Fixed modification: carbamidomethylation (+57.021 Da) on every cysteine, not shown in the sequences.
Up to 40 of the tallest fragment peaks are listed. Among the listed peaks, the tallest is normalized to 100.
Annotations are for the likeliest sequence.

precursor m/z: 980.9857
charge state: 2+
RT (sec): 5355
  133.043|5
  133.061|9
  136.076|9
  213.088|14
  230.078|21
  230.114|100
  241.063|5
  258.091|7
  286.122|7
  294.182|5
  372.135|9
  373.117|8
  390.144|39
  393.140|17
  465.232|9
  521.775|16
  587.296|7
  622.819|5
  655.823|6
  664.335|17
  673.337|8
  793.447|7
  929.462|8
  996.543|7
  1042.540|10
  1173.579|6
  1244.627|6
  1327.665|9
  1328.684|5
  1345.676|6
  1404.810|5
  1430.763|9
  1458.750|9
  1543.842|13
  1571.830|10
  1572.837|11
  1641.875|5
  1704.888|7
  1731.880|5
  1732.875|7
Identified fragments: {"y1+ +N": 133.061, "y3+ +CP": 390.144, "b2+ +QT": 230.114, "b9+": 929.462, "b9++": 465.232, "b10+ +I": 1042.540, "b10++": 521.775, "b11+ +M": 1173.579, "b11++": 587.296, "b12+ +A": 1244.627, "b12++": 622.819, "b13+ +T": 1345.676, "b13++": 673.337, "b14+ +I": 1458.750, "b15+ +I": 1571.830, "b16+ +C": 1731.880, "y3-H2O+": 372.135, "y3-NH3+": 373.117, "b2-NH3+": 213.088, "b13-H2O+": 1327.665, "b13-H2O++": 664.335, "a14+": 1430.763, "a15+": 1543.842, "internal-CP": 258.091, "imm. C(cam)": 133.043, "b15+ 13C": 1572.837, "b16+ 13C": 1732.875}
Interpretation: QTRPAFGGNIMATIICPN
Certainty: 0.99
Mods: only the fixed ones
Chemical formula: C84H137N25O25S2
Monoisotopic mass: 1959.9659 Da
Precursor error: -4.6 ppm
Intensity explained: 77%
Cleavages seen: 10 of 17
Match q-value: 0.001
Protein match: Alpha-subunit of electron transfer flavoprotein (etfA1, Q188I8)
Position in protein: 143-160
Organism: Clostridioides difficile
Neutral mass: 1959.957 Da
Peptide ends: one end was not made by the enzyme
Residues whose order the peaks leave open: Q1-T2, R3-N9

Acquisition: Organism: Clostridioides difficile 630. The sample: strain: 630; material: spores; extract: total spore proteins, urea 8 M. Proteins were cut into peptides with trypsin. Acquisition details: instrument Q Exactive HF, fragmentation HCD.